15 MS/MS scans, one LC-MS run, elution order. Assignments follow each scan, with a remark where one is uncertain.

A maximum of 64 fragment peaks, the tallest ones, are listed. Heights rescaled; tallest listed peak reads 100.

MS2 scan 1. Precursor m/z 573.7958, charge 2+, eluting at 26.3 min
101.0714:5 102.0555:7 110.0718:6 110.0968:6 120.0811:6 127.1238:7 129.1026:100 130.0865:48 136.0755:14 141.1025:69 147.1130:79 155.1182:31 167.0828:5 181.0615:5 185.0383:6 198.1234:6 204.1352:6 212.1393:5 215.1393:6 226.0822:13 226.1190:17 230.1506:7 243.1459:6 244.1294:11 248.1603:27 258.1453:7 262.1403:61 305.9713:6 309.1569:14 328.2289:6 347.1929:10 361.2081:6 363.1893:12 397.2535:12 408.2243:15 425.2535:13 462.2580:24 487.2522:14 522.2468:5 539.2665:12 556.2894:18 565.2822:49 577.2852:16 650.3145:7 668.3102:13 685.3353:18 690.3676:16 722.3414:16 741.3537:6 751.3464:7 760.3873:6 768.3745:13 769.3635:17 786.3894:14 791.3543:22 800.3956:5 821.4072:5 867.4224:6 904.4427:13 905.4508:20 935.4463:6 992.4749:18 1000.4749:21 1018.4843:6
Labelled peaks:
- y1 +K, 147.1130
- y2 +D, 262.1403
- y3 +V, 361.2081
- y4 +T, 462.2580
- y6 +ME, 722.3414
- y7 +V, 821.4072
- y8 +N, 935.4463
- y9 +G, 992.4749
- b1 +[Delta:H(2)C(2)]-K, 155.1182
- b2 +G, 212.1393
- b4 +NV, 425.2535
- b5 +M, 556.2894
- b6 +E, 685.3353
- b7 +T, 786.3894
- b9 +VD, 1000.4749
- y1-H2O, 129.1026
- y1-NH3, 130.0865
- y2-H2O, 244.1294
- b3-NH3, 309.1569
- b4-NH3, 408.2243
- b5-NH3, 539.2665
- b6-NH3, 668.3102
- b7-H2O, 768.3745
- b7-NH3, 769.3635
- a1, 127.1238
- a4, 397.2535
- prec-NH3(2+), 565.2822
- immonium E, 102.0555
Assignment: [Delta:H(2)C(2)]-KGNVMETVDK
ID confidence: 0.90

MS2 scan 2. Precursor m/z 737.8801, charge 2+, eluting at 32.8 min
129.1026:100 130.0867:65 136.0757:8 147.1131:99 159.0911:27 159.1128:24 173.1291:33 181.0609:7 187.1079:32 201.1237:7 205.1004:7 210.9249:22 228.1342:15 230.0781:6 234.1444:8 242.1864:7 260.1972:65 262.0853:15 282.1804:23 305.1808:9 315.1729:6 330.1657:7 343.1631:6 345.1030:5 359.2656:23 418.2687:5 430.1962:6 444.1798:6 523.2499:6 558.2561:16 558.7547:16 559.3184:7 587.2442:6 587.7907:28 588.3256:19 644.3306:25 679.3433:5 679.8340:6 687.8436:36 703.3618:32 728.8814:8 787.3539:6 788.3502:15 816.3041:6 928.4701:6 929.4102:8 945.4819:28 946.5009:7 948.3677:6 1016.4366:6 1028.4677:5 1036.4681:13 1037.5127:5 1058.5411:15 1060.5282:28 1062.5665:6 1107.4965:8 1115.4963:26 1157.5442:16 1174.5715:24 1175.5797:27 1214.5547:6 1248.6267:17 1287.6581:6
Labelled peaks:
- y1 +K, 147.1131
- y2 +L, 260.1972
- y3 +V, 359.2656
- y6 +DND, 703.3618
- y9 +DNK, 1060.5282
- y10 +N, 1174.5715
- y10(2+), 587.7907
- y11 +L, 1287.6581
- y11(2+), 644.3306
- y12(2+) +S, 687.8436
- b2 +VS, 187.1079
- b10, 1115.4963
- b10(2+), 558.2561
- b11 +V, 1214.5547
- y1-H2O, 129.1026
- y1-NH3, 130.0867
- y2-H2O, 242.1864
- y8-NH3, 928.4701
- y10-NH3, 1157.5442
- b3-H2O, 282.1804
- a2, 159.1128
- int. SL-CO, 173.1291
- int. SL, 201.1237
- int. LN, 228.1342
- int. ND, 230.0781
- int. LND, 343.1631
- int. DND, 345.1030
- int. SLND, 430.1962
- b10(2+) M+1, 558.7547
- y10 M+1, 1175.5797
Assignment: VSLNDNKDNDVLK picked at isotope +1
ID confidence: 0.99

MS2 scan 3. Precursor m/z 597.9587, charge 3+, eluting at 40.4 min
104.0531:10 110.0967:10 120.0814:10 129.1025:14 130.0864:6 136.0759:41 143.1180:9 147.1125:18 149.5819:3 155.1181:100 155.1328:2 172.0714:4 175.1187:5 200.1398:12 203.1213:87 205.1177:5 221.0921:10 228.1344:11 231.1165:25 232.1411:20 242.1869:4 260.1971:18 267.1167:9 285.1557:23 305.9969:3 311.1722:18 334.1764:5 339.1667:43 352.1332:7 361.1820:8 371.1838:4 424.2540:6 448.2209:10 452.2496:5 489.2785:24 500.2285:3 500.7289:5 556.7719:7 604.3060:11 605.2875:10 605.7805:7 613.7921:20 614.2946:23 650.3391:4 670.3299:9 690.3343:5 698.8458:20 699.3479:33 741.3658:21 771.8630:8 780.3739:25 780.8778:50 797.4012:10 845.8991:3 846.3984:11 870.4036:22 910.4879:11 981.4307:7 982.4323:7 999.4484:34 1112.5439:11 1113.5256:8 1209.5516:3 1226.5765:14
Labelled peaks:
- y1 +R, 175.1187
- y2 +G, 232.1411
- y3 +E, 361.1820
- y4 +K, 489.2785
- y5 +D, 604.3060
- y6 +H, 741.3658
- y6(2+), 371.1838
- y7 +E, 870.4036
- y8 +E, 999.4484
- y8(2+), 500.2285
- y9 +I, 1112.5439
- y9(2+), 556.7719
- y10 +N, 1226.5765
- y10(2+), 613.7921
- y11(2+) +I, 670.3299
- y12(2+) +G, 698.8458
- y13(2+) +Y, 780.3739
- y14(2+) +M, 845.8991
- b2 +VM, 231.1165
- y8-H2O, 981.4307
- y8-NH3, 982.4323
- y10-NH3, 1209.5516
- y10-NH3(2+), 605.2875
- y12-NH3(2+), 690.3343
- y13-NH3(2+), 771.8630
- a2, 203.1213
- int. IN-CO, 200.1398
- int. YG, 221.0921
- int. IN, 228.1344
- int. GIN, 285.1557
- int. YGI, 334.1764
- int. MYG, 352.1332
- int. YGIN, 448.2209
- immonium M, 104.0531
- immonium Y, 136.0759
- y8(2+) M+1, 500.7289
- y10(2+) M+1, 614.2946
- y12(2+) M+1, 699.3479
- y13(2+) M+1, 780.8778
- y14(2+) M+1, 846.3984
Assignment: VMYGINIEEHDKEGR picked at isotope +2
ID confidence: 0.99

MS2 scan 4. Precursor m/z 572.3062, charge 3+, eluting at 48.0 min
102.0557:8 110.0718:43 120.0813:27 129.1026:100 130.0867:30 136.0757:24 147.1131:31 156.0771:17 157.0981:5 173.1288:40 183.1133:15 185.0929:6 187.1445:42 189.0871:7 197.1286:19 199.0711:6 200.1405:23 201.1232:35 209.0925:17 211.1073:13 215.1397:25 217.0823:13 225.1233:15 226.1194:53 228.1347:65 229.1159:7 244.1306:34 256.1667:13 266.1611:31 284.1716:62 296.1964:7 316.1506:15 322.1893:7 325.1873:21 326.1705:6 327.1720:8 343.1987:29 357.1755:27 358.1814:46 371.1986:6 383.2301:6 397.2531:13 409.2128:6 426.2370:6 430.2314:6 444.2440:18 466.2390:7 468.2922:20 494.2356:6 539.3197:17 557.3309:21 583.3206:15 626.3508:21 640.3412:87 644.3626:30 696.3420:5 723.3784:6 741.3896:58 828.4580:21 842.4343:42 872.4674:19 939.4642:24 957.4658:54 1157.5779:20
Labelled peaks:
- y1 +K, 147.1131
- y2 +H, 284.1716
- y3 +L, 397.2531
- y4 +A, 468.2922
- y5 +D, 583.3206
- y6 +G, 640.3412
- y7 +T, 741.3896
- y7(2+), 371.1986
- y8 +T, 842.4343
- y9 +D, 957.4658
- y11 +SI, 1157.5779
- b2 +DK, 244.1306
- b3 +V, 343.1987
- b4 +T, 444.2440
- b5 +I, 557.3309
- b6 +S, 644.3626
- b8 +ID, 872.4674
- y1-H2O, 129.1026
- y1-NH3, 130.0867
- y2-H2O, 266.1611
- y7-H2O, 723.3784
- y9-H2O, 939.4642
- b2-H2O, 226.1194
- b3-H2O, 325.1873
- b3-NH3, 326.1705
- b4-H2O, 426.2370
- b5-H2O, 539.3197
- b6-H2O, 626.3508
- int. VT-CO, 173.1288
- int. VT-H2O, 183.1133
- int. TI-CO, 187.1445
- int. DT-CO, 189.0871
- int. TI-H2O, 197.1286
- int. DT-H2O, 199.0711
- int. VT, 201.1232
- int. TI, 215.1397
- int. DT, 217.0823
- int. SID, 316.1506
- int. ALH, 322.1893
- int. GDAL, 357.1755
- immonium H, 110.0718
Assignment: DKVTISIDTTGDALHK picked at isotope +1
ID confidence: 0.99

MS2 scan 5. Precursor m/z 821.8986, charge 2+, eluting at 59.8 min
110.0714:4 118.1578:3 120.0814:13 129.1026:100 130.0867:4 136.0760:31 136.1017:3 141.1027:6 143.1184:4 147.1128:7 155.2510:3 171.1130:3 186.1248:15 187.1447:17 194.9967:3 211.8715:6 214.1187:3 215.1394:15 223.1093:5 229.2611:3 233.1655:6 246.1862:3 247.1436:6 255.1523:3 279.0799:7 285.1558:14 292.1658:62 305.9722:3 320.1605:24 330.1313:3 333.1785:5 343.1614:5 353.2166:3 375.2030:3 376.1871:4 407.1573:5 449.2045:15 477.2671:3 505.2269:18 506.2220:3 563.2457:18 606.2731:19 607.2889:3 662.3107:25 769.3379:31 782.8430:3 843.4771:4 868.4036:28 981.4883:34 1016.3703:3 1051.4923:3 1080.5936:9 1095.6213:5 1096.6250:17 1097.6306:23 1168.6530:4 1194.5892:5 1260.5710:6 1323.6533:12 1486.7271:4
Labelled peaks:
- y1 +K, 147.1128
- y3 +AD, 333.1785
- y5 +GD, 505.2269
- y6 +T, 606.2731
- y7 +Y, 769.3379
- y8 +V, 868.4036
- y9 +I, 981.4883
- y11 +NV, 1194.5892
- y12 +E, 1323.6533
- y13 +Y, 1486.7271
- b2 +[Carbamidomethyl]-VY, 320.1605
- b3 +E, 449.2045
- b4 +N, 563.2457
- b5 +V, 662.3107
- y1-NH3, 130.0867
- a1, 129.1026
- a2, 292.1658
- int. NV-CO, 186.1248
- int. NV, 214.1187
- int. ENV, 343.1614
- int. YEN, 407.1573
- int. IVYT, 477.2671
- int. YENV, 506.2220
- immonium Y, 136.0760
Assignment: [Carbamidomethyl]-VYENVIVYTGDADK
ID confidence: 0.90

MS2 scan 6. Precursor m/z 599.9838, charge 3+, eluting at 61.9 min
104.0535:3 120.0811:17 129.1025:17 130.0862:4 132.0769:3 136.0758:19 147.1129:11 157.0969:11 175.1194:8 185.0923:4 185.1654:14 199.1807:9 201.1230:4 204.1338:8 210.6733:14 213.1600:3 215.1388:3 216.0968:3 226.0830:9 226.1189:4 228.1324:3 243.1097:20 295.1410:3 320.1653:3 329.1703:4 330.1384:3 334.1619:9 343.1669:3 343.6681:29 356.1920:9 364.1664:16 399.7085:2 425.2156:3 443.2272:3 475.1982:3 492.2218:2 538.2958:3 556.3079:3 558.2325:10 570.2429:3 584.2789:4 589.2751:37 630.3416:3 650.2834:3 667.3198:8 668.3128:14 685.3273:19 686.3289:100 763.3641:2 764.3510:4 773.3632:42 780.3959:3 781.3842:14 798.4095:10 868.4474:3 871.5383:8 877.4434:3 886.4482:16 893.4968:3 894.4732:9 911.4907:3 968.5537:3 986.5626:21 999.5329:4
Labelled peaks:
- y1 +K, 147.1129
- y2 +G, 204.1338
- y3 +C[Carbamidomethyl], 364.1664
- y4 +Q, 492.2218
- y5 +P, 589.2751
- y5(2+), 295.1410
- y6 +P, 686.3289
- y6(2+), 343.6681
- y7 +S, 773.3632
- y8 +I, 886.4482
- y9 +I, 999.5329
- b2 +NQ, 243.1097
- b3 +I, 356.1920
- b5 +NN, 584.2789
- b6 +T, 685.3273
- b7 +L, 798.4095
- b8 +I, 911.4907
- y1-H2O, 129.1025
- y1-NH3, 130.0862
- y4-NH3, 475.1982
- y8-H2O, 868.4474
- b2-NH3, 226.0830
- b6-H2O, 667.3198
- b7-H2O, 780.3959
- b7-NH3, 781.3842
- b8-H2O, 893.4968
- b8-NH3, 894.4732
- int. SP-CO, 157.0969
- int. SP, 185.0923
- int. IS, 201.1230
- int. TL, 215.1388
- int. NT, 216.0968
- int. PQ, 226.1189
- int. IN, 228.1324
- int. NNT, 330.1384
- int. INNT, 443.2272
Assignment: NQINNTLIISPPQC[Carbamidomethyl]GK picked at isotope +1
ID confidence: 0.99

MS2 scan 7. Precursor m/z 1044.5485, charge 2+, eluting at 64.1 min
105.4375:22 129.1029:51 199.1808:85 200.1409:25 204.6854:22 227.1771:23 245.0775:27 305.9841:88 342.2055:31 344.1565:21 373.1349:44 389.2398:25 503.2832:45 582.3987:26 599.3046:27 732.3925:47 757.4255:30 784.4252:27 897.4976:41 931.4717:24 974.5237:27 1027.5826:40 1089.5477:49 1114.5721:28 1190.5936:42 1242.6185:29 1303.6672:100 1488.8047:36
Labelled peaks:
- y3 +IEK, 389.2398
- y4 +N, 503.2832
- y6 +TQ, 732.3925
- y8 +EI, 974.5237
- y9 +D, 1089.5477
- y10 +T, 1190.5936
- y11 +L, 1303.6672
- y13 +GK, 1488.8047
- b2 +LI, 227.1771
- b3 +D, 342.2055
- b5 +EQ, 599.3046
- b7 +GK, 784.4252
- b8 +L, 897.4976
- b11 +TDE, 1242.6185
- y1-H2O, 129.1029
- a2, 199.1808
- int. DE, 245.0775
- int. TQN, 344.1565
- int. DEQ, 373.1349
Assignment: LIDEQGKLTDEITQNIEK picked at isotope +1
ID confidence: 0.99

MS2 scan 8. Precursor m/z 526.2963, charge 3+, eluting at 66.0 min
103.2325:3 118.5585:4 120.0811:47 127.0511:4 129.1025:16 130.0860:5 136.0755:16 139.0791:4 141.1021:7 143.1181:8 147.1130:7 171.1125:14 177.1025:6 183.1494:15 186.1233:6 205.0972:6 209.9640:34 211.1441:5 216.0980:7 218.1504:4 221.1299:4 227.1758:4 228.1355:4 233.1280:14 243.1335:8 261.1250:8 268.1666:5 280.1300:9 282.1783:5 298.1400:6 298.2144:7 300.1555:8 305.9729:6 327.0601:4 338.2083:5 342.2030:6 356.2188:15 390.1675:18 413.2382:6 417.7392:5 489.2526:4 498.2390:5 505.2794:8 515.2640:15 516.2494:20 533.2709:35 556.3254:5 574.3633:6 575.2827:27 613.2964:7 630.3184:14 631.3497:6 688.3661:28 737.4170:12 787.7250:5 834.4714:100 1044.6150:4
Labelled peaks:
- y1 +K, 147.1130
- y4 +EK[Carbamidomethyl]I, 574.3633
- y5 +Y, 737.4170
- y6 +P, 834.4714
- y6(2+), 417.7392
- y8 +PL, 1044.6150
- b2 +LG, 171.1125
- b5 +FTN, 533.2709
- b6 +P, 630.3184
- y1-H2O, 129.1025
- y1-NH3, 130.0860
- b5-H2O, 515.2640
- b5-NH3, 516.2494
- b6-NH3, 613.2964
- a2, 143.1181
- a5, 505.2794
- int. GF-CO, 177.1025
- int. PL-CO, 183.1494
- int. GF, 205.0972
- int. PL, 211.1441
- int. TN, 216.0980
- int. PY-CO, 233.1280
- int. PY, 261.1250
- int. PYE, 390.1675
- int. PYEK[Carbamidomethyl], 575.2827
- int. PYEK[Carbamidomethyl]I, 688.3661
- immonium F, 120.0811
- immonium Y, 136.0755
Assignment: LGFTNPLPYEK[Carbamidomethyl]IK
ID confidence: 0.60
Competing matches: LGFTNPLPYE[Carbamidomethyl]KIK [0.15]
The site of the modification is ambiguous.

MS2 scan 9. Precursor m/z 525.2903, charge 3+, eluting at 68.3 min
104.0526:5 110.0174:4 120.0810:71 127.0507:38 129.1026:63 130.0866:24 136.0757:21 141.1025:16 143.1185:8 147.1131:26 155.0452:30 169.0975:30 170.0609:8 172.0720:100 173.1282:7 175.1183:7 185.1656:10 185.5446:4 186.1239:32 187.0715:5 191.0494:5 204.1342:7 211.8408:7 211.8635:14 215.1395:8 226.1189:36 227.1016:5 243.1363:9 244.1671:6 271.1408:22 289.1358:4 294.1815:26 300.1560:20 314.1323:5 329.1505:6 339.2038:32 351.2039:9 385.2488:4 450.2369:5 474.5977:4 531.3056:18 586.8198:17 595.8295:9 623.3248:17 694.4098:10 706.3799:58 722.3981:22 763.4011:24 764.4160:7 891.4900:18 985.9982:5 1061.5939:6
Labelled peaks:
- y1 +K, 147.1131
- y2 +F, 294.1815
- y6, 706.3799
- y7 +K[Carbamidomethyl], 891.4900
- y9 +GL, 1061.5939
- y9(2+), 531.3056
- y10(2+) +E, 595.8295
- b2 +GN, 172.0720
- b3 +V, 271.1408
- y1-H2O, 129.1026
- y1-NH3, 130.0866
- y10-H2O(2+), 586.8198
- b2-NH3, 155.0452
- int. EG, 187.0715
- int. LE-CO, 215.1395
- int. PE, 227.1016
- int. LE, 243.1363
- int. LEG, 300.1560
- immonium F, 120.0810
Assignment: GNVLEGLK[Carbamidomethyl]PESVFK
ID confidence: 0.65
Competing matches: GNVLEGLKPE[Carbamidomethyl]SVFK [0.05]
The site of the modification is ambiguous.

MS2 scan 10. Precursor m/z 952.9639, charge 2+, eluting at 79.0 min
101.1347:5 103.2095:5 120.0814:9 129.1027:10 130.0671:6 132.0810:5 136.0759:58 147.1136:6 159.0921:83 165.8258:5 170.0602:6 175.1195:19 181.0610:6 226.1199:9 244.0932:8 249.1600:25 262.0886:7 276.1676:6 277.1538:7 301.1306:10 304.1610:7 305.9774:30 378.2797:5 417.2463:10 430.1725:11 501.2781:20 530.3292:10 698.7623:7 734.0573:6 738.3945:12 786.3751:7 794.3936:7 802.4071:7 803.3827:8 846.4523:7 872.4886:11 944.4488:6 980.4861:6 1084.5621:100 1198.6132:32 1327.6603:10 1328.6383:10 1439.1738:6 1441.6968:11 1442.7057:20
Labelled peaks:
- y1 +R, 175.1195
- y2 +E, 304.1610
- y3 +L, 417.2463
- y4 +I, 530.3292
- y7 +ENV, 872.4886
- y9 +PD, 1084.5621
- y10 +N, 1198.6132
- y11 +E, 1327.6603
- y12 +N, 1441.6968
- b2 +YL, 277.1538
- a2, 249.1600
- int. NE, 244.0932
- int. WN, 301.1306
- int. WNE, 430.1725
- immonium Y, 136.0759
- immonium W, 159.0921
- y12 M+1, 1442.7057
Assignment: YLWNENPDENVILER picked at isotope +1
ID confidence: 0.50
Competing matches: YLWNENPDENVIIER picked at isotope +1 [0.50]
I/L variants: identical fragment masses.

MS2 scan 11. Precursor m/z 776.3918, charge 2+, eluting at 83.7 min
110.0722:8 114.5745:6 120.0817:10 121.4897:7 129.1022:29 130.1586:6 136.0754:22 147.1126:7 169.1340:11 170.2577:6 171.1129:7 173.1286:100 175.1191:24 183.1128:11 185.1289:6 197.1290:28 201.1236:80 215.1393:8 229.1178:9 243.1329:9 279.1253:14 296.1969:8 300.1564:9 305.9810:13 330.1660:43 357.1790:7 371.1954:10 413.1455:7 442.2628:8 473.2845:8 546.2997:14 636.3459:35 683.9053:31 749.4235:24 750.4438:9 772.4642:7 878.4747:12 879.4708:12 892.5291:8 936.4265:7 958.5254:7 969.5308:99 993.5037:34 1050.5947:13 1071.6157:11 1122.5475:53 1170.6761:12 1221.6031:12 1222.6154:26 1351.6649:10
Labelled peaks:
- y1 +R, 175.1191
- y4 +NAL, 473.2845
- y5 +Y, 636.3459
- y6 +L, 749.4235
- y7 +E, 878.4747
- y8 +D, 993.5037
- y9 +E, 1122.5475
- y10 +V, 1221.6031
- b2 +SL, 201.1236
- b3 +E, 330.1660
- b2-H2O, 183.1128
- a2, 173.1286
- int. AL, 185.1289
- int. LE-CO, 215.1393
- int. EV, 229.1178
- int. LE, 243.1329
- immonium Y, 136.0754
- y7 M+1, 879.4708
- y10 M+1, 1222.6154
Assignment: SLEVEDELYNALR picked at isotope +1
ID confidence: 0.99

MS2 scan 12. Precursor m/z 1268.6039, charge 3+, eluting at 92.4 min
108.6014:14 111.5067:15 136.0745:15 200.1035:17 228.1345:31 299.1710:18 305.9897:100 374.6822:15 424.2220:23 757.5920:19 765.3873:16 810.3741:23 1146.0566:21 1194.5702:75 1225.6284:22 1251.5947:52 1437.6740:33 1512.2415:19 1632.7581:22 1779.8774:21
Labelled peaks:
- y15(2+), 810.3741
- y21(2+), 1146.0566
- y22(2+) +P, 1194.5702
- y23(2+) +N, 1251.5947
- y27(2+), 1437.6740
- y31(2+), 1632.7581
- b3 +GAV, 228.1345
- b9-H2O, 765.3873
- int. QA, 200.1035
- int. AVQ, 299.1710
Assignment: GAVQALGN[Deamidated]AFGSLDNPPFAQLDGDDRTGSNTQGENLR
ID confidence: 0.35
Competing matches: GAVQALGNAFGSLDNPPFAQLDGDDRTGSNTQGENLR picked at isotope +1 [0.25]
Deamidation and a 13C precursor both add about 1 Da.

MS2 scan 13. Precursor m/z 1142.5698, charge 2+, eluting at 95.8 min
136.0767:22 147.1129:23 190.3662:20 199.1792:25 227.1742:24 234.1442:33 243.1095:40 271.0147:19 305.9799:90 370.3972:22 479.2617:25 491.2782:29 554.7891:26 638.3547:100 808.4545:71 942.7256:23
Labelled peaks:
- y1 +K, 147.1129
- y2 +S, 234.1442
- y5 +SGI, 491.2782
- y6 +F, 638.3547
- y8 +GI, 808.4545
- b2 +LL, 227.1742
- a2, 199.1792
- int. NQ, 243.1095
Assignment: LLNQEEQEFNMVGIFSGISK picked at isotope +1
ID confidence: 0.85

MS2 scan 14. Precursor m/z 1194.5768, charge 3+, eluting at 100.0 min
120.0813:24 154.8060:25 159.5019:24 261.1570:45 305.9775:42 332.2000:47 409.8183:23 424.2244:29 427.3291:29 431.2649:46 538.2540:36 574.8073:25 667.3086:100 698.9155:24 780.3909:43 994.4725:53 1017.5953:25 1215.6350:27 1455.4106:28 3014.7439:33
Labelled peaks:
- y2 +NK, 261.1570
- y3 +Y, 424.2244
- y4 +N, 538.2540
- y5 +E, 667.3086
- y6 +I, 780.3909
- y8 +DV, 994.4725
- b3 +ALF, 332.2000
- b4 +V, 431.2649
- immonium F, 120.0813
Assignment: ALFVVNPNNPASIAMDETSC[Carbamidomethyl]NNLIDVIENYNK picked at isotope +2
ID confidence: 0.80

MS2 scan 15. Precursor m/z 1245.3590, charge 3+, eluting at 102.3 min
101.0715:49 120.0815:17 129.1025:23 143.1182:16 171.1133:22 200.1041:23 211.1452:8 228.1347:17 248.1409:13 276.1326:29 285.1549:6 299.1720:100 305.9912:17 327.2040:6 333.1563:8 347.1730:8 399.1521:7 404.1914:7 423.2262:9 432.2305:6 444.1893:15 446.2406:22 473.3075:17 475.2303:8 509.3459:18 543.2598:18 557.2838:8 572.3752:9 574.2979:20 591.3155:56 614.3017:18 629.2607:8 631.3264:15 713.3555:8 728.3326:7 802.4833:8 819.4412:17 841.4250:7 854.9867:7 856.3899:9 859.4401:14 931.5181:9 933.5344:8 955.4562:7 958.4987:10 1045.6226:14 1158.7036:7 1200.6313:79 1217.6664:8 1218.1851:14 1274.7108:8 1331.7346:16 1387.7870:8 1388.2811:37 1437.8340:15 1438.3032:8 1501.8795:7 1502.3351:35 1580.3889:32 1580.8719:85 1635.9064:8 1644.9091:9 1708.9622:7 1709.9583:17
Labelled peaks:
- y4, 473.3075
- y5 +V, 572.3752
- y7 +MV, 802.4833
- y11, 1200.6313
- y15, 1580.8719
- y16 +K, 1708.9622
- y16(2+), 854.9867
- y23(2+), 1218.1851
- y24(2+) +I, 1274.7108
- y25(2+) +N, 1331.7346
- y26(2+) +L, 1388.2811
- y28(2+) +EV, 1502.3351
- y30(2+) +GV, 1580.3889
- b2 +VA, 171.1133
- b3 +Q, 299.1720
- b4 +F, 446.2406
- b5 +Q, 574.2979
- b6 +G, 631.3264
- b8 +VE, 859.4401
- b9 +V, 958.4987
- y1-H2O, 129.1025
- y31-NH3(2+), 1635.9064
- b6-NH3, 614.3017
- b7-NH3, 713.3555
- b8-H2O, 841.4250
- a2, 143.1182
- int. AQ, 200.1041
- int. IP, 211.1452
- int. LN, 228.1347
- int. QF-CO, 248.1409
- int. QF, 276.1326
- int. QGV, 285.1549
- int. VLN, 327.2040
- int. FQG, 333.1563
- int. AQF, 347.1730
- int. PGED, 399.1521
- int. QFQ, 404.1914
- int. AQFQ, 475.2303
- int. PGEDMV, 629.2607
- immonium Q, 101.0715
- immonium F, 120.0815
- y16 M+1, 1709.9583
Assignment: VAQFQGVEVLNINELAN[Deamidated]AIKPVAIPGEDMVVQVVK picked at isotope +1
ID confidence: 0.40
Competing matches: VAQFQGVEVLNIN[Deamidated]ELANAIKPVAIPGEDMVVQVVK picked at isotope +1 [0.35]; VAQFQGVEVLN[Deamidated]INELANAIKPVAIPGEDMVVQVVK picked at isotope +1 [0.15]

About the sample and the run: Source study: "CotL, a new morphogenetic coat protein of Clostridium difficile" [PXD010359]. The origin of the sample is Clostridioides difficile 630. Proteolytic enzyme: trypsin. For these measurements the instrument was Q Exactive HF and fragmentation was done by HCD.